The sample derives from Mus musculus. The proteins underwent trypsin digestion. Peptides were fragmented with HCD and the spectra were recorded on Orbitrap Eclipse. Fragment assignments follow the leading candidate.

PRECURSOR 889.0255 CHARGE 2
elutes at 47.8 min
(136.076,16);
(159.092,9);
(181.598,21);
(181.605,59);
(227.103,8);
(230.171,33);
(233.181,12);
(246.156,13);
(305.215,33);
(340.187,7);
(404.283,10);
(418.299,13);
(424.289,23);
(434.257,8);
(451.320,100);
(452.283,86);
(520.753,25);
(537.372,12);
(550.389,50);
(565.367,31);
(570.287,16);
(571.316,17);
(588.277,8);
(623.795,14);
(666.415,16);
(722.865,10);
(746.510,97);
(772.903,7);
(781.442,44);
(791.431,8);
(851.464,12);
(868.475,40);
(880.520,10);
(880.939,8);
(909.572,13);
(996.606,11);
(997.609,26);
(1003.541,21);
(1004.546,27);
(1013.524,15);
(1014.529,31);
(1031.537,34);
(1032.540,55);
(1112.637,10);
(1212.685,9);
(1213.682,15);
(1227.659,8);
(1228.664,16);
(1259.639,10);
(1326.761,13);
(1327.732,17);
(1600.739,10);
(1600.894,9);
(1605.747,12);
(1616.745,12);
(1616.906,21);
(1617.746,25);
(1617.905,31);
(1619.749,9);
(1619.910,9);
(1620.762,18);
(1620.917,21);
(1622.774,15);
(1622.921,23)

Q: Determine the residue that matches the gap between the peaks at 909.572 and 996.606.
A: Here the gap is 87.034, a match for serine (S) with its residue mass of 87.032.

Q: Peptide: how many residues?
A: Residue count: 10.

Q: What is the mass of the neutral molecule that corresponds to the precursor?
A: From (m/z − 1.00728) × 2 we get 1776.036 Da.

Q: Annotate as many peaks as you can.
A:
mz,ion
451.320,y1
550.389,y2
746.510,y4
909.572,y5
996.606,y6
1212.685,y8
452.283,b1
565.367,b2
666.415,b3
781.442,b4
868.475,b5
1031.537,b6
1227.659,b8
1013.524,b6-18
424.289,a1
537.372,a2
1003.541,a6
136.076,immonium Y
305.215,cleaved tag

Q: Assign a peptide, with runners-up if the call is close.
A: [TMTpro]-FITDSYPVVK[TMTpro]
Confidence: 0.99

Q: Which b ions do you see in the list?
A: b1, b2, b3, b4, b5, b6 and b8.